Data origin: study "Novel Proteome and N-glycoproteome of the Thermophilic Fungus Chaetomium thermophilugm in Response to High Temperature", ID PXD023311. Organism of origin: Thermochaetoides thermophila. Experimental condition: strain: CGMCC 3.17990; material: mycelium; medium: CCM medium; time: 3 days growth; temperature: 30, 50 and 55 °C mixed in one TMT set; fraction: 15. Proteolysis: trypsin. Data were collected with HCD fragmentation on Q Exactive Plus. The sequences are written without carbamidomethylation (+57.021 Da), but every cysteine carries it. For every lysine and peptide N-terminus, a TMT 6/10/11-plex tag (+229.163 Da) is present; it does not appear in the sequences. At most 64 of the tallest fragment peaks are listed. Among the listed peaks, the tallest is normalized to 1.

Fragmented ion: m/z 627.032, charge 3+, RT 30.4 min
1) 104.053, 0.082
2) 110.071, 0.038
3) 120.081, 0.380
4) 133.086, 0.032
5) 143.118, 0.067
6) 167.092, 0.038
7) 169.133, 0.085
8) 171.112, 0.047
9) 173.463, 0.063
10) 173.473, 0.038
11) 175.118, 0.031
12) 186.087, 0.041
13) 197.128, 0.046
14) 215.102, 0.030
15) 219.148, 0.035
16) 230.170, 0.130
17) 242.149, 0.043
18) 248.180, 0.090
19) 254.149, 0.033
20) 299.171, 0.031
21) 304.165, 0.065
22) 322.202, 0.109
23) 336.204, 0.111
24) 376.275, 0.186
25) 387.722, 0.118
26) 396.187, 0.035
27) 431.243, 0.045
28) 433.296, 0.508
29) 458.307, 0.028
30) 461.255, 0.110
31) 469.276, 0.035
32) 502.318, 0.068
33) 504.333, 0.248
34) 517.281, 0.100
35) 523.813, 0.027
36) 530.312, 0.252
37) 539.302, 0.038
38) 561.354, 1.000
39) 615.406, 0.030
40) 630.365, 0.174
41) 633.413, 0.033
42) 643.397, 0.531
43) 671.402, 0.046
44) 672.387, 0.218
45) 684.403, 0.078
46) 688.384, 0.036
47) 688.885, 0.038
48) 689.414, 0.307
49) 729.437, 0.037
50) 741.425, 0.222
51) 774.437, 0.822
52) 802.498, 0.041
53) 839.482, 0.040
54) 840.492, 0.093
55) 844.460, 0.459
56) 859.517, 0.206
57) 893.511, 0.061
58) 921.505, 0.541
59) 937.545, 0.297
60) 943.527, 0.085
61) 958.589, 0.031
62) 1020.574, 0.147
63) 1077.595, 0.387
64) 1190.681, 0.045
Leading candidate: SNVIMFVGLQGAGK [0.99]
PTMs: only the fixed ones
Calculated monoisotopic mass: 1878.0803 Da
Matched intensity: 69%
Bonds covered: 12 of 13
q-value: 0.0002
Source protein: Signal recognition particle 54 kDa protein (CTHT_0050420, G0SD15)
Organism: Chaetomium thermophilum
Peak identities: y1 = 376.275, y2 = 433.296, y3 = 504.333, y4 = 561.354, y5 = 689.414, y6 = 802.498, y7 = 859.517, y8 = 958.589, b2 = 431.243, b3 = 530.312, b4 = 643.397, b5 = 774.437, b6 = 921.505, b7 = 1020.574, b8 = 1077.595, b9 = 1190.681, y5-NH3 = 672.387, a3 = 502.318, a4 = 615.406, a6 = 893.511, internal GL-CO = 143.118, internal GL = 171.112, internal QG = 186.087, internal LQ = 242.149, internal GLQ = 299.171, internal FVG = 304.165, imm. M = 104.053, imm. F = 120.081, whole tag = 230.170